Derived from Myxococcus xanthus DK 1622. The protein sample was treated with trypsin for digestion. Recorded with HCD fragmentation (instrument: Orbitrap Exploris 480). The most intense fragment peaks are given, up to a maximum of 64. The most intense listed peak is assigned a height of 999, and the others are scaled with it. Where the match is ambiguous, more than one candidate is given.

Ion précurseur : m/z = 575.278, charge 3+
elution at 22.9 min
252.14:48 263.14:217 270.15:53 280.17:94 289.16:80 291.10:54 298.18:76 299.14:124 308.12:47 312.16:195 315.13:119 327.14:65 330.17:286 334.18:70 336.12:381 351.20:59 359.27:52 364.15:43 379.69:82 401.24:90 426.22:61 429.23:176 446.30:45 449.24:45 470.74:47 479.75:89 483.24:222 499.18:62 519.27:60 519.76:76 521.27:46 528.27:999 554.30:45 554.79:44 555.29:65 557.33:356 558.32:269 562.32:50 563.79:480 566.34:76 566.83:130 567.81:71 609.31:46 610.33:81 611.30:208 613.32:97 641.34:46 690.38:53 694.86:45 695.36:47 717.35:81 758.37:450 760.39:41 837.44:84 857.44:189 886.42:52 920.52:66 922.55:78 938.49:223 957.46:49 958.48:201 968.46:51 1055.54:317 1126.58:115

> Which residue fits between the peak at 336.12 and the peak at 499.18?
Gap of 163.06 observed, consistent with residue mass 163.06 for tyrosine (Y).

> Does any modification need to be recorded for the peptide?
No modification to report.

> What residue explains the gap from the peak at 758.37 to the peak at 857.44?
They sit 99.07 apart, and that matches valine (V) (residue mass 99.07).

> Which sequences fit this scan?
DGYYVAPTVFQGHNR, 0.99

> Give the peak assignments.
289.16 = y2 +NR; 426.22 = y3 +H; 483.24 = y4 +G; 611.30 = y5 +Q; 758.37 = y6 +F; 379.69 = y6^2+; 857.44 = y7 +V; 958.48 = y8 +T; 479.75 = y8^2+; 1055.54 = y9 +P; 528.27 = y9^2+; 1126.58 = y10 +A; 563.79 = y10^2+; 613.32 = y11^2+ +V; 694.86 = y12^2+ +Y; 336.12 = b3 +DGY; 499.18 = b4 +Y; 470.74 = y8-H2O^2+; 519.27 = y9-H2O^2+; 519.76 = y9-NH3^2+; 554.79 = y10-H2O^2+; 308.12 = a3; 252.14 = APT-H2O internal; 263.14 = YV internal; 270.15 = APT internal; 280.17 = PTV-H2O internal; 298.18 = PTV internal; 299.14 = YY-CO internal; 327.14 = YY internal; 334.18 = YVA internal; 695.36 = y12^2+ M+1

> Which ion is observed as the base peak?
At m/z 528.27: y9^2+, corresponding to the last 9 residues (PTVFQGHNR), charge 2+.